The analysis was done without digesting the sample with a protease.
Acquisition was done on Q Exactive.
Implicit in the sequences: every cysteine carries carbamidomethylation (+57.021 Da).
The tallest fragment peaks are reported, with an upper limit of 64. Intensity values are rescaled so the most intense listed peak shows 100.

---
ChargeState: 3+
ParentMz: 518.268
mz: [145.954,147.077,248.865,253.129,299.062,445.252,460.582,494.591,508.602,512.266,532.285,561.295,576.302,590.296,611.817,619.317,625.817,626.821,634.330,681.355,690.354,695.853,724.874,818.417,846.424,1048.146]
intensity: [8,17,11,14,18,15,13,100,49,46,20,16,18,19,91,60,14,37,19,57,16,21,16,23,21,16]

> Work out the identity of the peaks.
y2+	147.077
y5+	445.252
y6+	532.285
y7+	619.317
y8+	690.354
y10+	818.417
y12++	561.295
y13++	611.817
b12++	590.296
b13++	625.817
y14-NH3++	681.355
y15-NH3++	724.874
b8-NH3+	846.424
precursor-H2O+++	512.266

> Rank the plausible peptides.
#1 SSRTFRGAASSAARGA, 99%

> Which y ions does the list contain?
y2, y5, y6, y7, y8, y10, y12 and y13.

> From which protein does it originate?
Secretory carrier-associated membrane protein 2 (Scamp2, Q9ERN0, Mus musculus), residues 310 to 325.

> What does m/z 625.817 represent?
m/z 625.817 = b13++; the first 13 residues (SSRTFRGAASSAA), charge 2+.